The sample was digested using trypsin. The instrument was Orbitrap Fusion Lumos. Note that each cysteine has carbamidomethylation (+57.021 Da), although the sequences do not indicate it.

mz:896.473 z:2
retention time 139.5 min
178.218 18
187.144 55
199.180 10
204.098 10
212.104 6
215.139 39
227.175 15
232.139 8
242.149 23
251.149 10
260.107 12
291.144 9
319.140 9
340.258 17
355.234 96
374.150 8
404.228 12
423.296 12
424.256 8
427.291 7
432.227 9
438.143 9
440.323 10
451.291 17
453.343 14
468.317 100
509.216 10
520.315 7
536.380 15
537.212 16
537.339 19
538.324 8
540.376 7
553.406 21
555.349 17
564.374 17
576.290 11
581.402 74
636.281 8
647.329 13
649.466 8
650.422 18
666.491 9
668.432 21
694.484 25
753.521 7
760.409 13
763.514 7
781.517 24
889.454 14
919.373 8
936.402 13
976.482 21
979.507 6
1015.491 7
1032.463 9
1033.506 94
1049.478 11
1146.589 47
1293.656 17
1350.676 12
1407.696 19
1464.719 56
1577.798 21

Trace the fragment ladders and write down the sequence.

Neutral precursor mass: 1790.931 Da, from m/z 896.473 at charge 2+.

We read the y series from the C-terminus, starting from water plus a proton (19.018):
y2 232.139: +213.121 = maybe G + R, or N + V; order not shown
y? 576.290: +344.151 = a gap (residues unknown)
y? 647.329: +71.039 = A
y? 760.409: +113.080 = L/I
y? 889.454: +129.045 = E
y? 976.482: +87.028 = S
y? 1033.506: +57.024 = G
y? 1146.589: +113.083 = L/I
y? 1293.656: +147.067 = F
y? 1350.676: +57.020 = G
y? 1407.696: +57.020 = G
y? 1464.719: +57.023 = G
y? 1577.798: +113.079 = L/I
Gap between the last y ion and the whole peptide (MH+): 214.14 = maybe L/I + T; order not shown

These steps get as far as [gap 214.14]LGGGFLGSELA[gap 344.151][gap 213.121], leaving the gaps open. Any L could be I.

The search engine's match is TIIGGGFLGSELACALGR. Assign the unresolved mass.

214.14 Da is TI, whose residues add up to 214.132.
344.151 Da is C(cam)AL, whose residues add up to 344.152.
213.121 Da is GR, whose residues add up to 213.123.
The peptide's calculated mass is 1790.935 Da.

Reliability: very high, 99%
Assignments: y2 (232.139), y5 (576.290), y6 (647.329), y7 (760.409), y8 (889.454), y9 (976.482), y10 (1033.506), y11 (1146.589), y12 (1293.656), y13 (1350.676), y14 (1407.696), y15 (1464.719), y16 (1577.798), b2 (215.139), y10-H2O (1015.491), b5-H2O (424.256), a2 (187.144), internal ALG (242.149), internal GGGF (319.140)